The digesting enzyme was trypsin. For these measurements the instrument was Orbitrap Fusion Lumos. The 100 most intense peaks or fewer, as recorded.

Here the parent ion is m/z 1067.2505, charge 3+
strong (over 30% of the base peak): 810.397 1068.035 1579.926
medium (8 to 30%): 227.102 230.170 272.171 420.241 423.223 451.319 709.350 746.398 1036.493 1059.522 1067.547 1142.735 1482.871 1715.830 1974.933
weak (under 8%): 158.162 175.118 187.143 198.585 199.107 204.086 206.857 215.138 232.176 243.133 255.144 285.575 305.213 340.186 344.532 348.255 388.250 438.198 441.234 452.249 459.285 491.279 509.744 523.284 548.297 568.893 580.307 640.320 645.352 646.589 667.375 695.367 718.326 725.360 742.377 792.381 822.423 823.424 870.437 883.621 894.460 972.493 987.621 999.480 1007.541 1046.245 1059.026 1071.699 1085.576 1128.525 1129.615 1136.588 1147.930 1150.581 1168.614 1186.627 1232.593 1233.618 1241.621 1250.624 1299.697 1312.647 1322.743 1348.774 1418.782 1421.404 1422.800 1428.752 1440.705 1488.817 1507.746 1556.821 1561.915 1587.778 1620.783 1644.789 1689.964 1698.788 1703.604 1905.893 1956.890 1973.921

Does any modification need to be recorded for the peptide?
Yes. What should be reported: a TMTpro tag on the N-terminus, oxidation on M1, a TMTpro tag on K20 and a TMTpro tag on K21.

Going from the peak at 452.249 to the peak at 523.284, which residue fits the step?
gap=71.035; residue=alanine (A); residue mass=71.037

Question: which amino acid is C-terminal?
K = lysine.

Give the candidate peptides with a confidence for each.
[+304.2071]-M[+15.9949]AGETPELTLEQPPQDASTK[+304.2071]K[+304.2071]
Reliability: near certain, 99%

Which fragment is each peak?
305.213 is whole tag | 340.186 is PEL internal | 438.198 is PPQD internal | 441.234 is TPEL internal | 451.319 is y1 | 452.249 is b1 | 459.285 is b2-64 | 523.284 is b2 | 580.307 is b3 | 645.352 is b4-64 | 709.350 is b4 | 746.398 is b5-64 | 792.381 is b5-18 | 810.397 is b5 | 883.621 is y2 | 972.493 is b7-64 | 1036.493 is b7 | 1071.699 is y4 | 1085.576 is b8-64 | 1142.735 is y5 | 1186.627 is b9-64 | 1250.624 is b9 | 1428.752 is b11-64 | 1482.871 is y8 | 1561.915 is y9-18 | 1579.926 is y9 | 1689.964 is y10-18

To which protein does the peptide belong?
Apoptosis regulator BAX (Bax, Q07813), residues 38 to 58 (shared; other genes: 1).

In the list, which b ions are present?
b1, b2, b3, b4, b5, b7 and b9.

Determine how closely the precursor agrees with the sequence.
With a calculated m/z of 1067.2494, the error comes to +1.0 ppm.

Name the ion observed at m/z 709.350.
m/z 709.350 is b4: the first 4 residues (MAGE), charge 1+.